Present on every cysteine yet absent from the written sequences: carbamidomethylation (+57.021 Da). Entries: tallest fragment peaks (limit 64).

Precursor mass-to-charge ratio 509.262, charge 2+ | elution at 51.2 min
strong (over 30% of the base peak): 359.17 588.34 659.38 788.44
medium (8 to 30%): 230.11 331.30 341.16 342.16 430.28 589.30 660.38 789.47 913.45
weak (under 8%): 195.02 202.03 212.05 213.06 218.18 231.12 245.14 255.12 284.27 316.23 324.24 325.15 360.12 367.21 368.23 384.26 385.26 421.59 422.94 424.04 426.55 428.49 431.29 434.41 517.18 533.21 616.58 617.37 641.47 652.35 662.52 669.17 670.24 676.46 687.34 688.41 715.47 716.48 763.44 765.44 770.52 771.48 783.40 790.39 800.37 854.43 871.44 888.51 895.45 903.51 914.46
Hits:
1) NDEASAVLAK - firm
PTMs: none
Molecular formula: C42H72N12O17
Calculated monoisotopic mass: 1016.5138 Da
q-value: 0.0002
Protein: Uncharacterized protein (Bd2030, Q6MLI0)
What each peak is: y2 = 218.18 | y3 = 331.30 | y6 = 588.34 | y7 = 659.38 | y8 = 788.44 | y9 = 903.51 | b2 = 230.11 | b3 = 359.17 | b5 = 517.18 | b7 = 687.34 | b8 = 800.37 | b9 = 871.44 | y7-H2O = 641.47 | y8-H2O = 770.52 | b2-H2O = 212.05 | b2-NH3 = 213.06 | b3-H2O = 341.16 | b7-NH3 = 670.24 | b8-NH3 = 783.40 | b9-NH3 = 854.43 | a2 = 202.03 | b4 or y4 = 430.28 | b3 M+1 = 360.12 | y6 M+1 = 589.30 | y7 M+1 = 660.38 | b7 M+1 = 688.41 | y8 M+1 = 789.47

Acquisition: The sample: organism: Bdellovibrio bacteriovorus; material: cells; extract: sucrose gradient top fraction (soluble cytosolic proteins); method: LTQ Orbitrap Velos, CID, 120 min stepped gradient. The protease here was trypsin. Fragmented using CID. Fragment tolerance: 0.5 m/z.